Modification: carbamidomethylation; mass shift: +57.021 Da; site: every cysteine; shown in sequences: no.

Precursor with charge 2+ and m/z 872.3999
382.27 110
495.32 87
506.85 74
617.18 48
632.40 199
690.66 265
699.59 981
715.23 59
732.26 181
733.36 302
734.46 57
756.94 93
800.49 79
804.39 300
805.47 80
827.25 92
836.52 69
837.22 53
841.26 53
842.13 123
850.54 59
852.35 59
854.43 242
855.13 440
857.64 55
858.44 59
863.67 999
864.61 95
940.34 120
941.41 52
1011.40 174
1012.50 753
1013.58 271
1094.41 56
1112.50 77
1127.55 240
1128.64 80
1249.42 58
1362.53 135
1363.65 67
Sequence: ACDGNVDHAATHISNR(+6.02) [99%]
Modifications: a heavy SILAC label on R16 | Calculated mass: 1742.7850 Da | Intensity explained: 79% | Protein's organism: Mus musculus | Observed mass: 1742.785 Da | Residues whose order the peaks leave open: A1-C2, G4-V6, H8-A9, S14-R16
Fragment ions: [(382.27, "y3"), (495.32, "y4"), (506.85, "y9++"), (617.18, "b6"), (632.40, "y5"), (699.59, "y13++"), (715.23, "b7-NH3"), (732.26, "b7"), (733.36, "y6"), (734.46, "y6 isotope"), (756.94, "y14++"), (804.39, "y7"), (805.47, "y7 isotope"), (841.26, "a8"), (852.35, "b8-NH3"), (858.44, "y8-NH3"), (863.67, "p-H2O++"), (940.34, "b9"), (941.41, "b9 isotope"), (1011.40, "b10"), (1012.50, "y9"), (1013.58, "y9 isotope"), (1094.41, "b11-H2O"), (1112.50, "b11"), (1127.55, "y10"), (1128.64, "y10 isotope"), (1249.42, "b12"), (1362.53, "b13"), (1363.65, "b13 isotope")]

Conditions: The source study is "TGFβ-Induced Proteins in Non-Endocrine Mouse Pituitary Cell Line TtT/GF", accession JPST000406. The sample derives from Mus musculus. Sample conditions: strain: TtT/GF; material: cultured cells; silac mix: vehicle (light) and SB431542 TGFβ receptor I inhibitor (heavy); fraction: fraction 13. Proteolysis: trypsin. The instrument was LTQ Orbitrap. Low-resolution MS/MS; allow 0.5 m/z on fragment masses.